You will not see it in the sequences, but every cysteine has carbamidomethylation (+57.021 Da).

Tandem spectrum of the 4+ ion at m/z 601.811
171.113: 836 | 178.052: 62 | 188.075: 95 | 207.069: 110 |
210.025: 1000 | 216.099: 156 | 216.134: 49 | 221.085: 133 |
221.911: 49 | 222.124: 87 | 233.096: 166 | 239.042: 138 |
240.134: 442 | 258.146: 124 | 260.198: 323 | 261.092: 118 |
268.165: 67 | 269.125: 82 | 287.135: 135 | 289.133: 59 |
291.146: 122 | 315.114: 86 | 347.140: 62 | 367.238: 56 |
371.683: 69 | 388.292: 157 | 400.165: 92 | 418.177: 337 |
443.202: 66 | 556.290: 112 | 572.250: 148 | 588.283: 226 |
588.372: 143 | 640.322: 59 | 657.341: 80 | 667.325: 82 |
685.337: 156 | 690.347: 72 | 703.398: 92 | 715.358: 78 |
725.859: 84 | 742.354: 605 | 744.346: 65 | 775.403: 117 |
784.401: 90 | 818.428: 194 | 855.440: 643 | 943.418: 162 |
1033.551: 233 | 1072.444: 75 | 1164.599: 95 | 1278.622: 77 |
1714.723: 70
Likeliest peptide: AVEKCPGLVATNMSKDDAEKLK (very high, 99%)
Modifications: only the fixed ones
Residues the ladder does not order: A1-V2, E3-C5, S14-K15, A18-E19, L21-K22
Peak identities:
260.198: y2
388.292: y3
588.372: y5
703.398: y6
818.428: y7
1033.551: y9
1164.599: y10
1278.622: y11
690.347: y12²⁺
725.859: y13²⁺
775.403: y14²⁺
171.113: b2
588.283: b5
685.337: b6
742.354: b7
371.683: b7²⁺
855.440: b8
667.325: b6-H2O
657.341: a6
216.099: int TN
216.134: int SK
240.134: int EK-H2O
258.146: int EK
268.165: int PGL
269.125: int ATN-H2O
287.135: int ATN
289.133: int KC
315.114: int CPG
347.140: int TNM
367.238: int PGLV
400.165: int EKC-H2O
418.177: int EKC
443.202: int KCPG

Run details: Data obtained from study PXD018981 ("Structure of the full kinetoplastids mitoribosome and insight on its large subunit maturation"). Species listed for the study: Leishmania tarentolae and Trypanosoma cruzi cruzi. MS instrument: Q Exactive.